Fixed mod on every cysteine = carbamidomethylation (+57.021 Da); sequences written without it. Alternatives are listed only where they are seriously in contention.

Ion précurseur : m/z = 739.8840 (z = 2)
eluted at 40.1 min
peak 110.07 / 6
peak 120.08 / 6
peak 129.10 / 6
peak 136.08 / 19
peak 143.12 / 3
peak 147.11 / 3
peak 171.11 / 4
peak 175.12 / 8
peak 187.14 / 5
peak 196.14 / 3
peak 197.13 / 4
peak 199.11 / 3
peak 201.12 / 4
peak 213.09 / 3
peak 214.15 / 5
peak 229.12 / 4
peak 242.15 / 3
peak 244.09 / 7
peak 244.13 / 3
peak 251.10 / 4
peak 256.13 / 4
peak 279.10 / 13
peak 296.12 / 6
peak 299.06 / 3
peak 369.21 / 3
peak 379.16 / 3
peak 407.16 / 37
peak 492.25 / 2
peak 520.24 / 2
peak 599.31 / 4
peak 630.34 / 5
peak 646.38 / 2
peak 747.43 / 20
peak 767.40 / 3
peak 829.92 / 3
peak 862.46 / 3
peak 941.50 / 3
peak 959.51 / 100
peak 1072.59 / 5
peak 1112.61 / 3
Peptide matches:
- YDQIPDTSSLAIR, 90%
Chemical formula: C64H103N17O23
Precursor error: +8.2 ppm
Matched intensity: 75%
Order taken from the database: Y1-D2, S8-I12
Peak identities: 136.08 is immonium Y, 175.12 is y1, 201.12 is internal SL, 213.09 is internal PD, 214.15 is internal QI-28, 242.15 is internal QI, 244.09 is internal DQ, 251.10 is a2, 279.10 is b2, 379.16 is a3, 407.16 is b3, 492.25 is a4, 520.24 is b4, 646.38 is y6, 747.43 is y7, 862.46 is y8, 941.50 is y9-18, 959.51 is y9, 1072.59 is y10

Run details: The digest was prepared with trypsin. The measurements used Q Exactive as the mass spectrometer and HCD for fragmentation.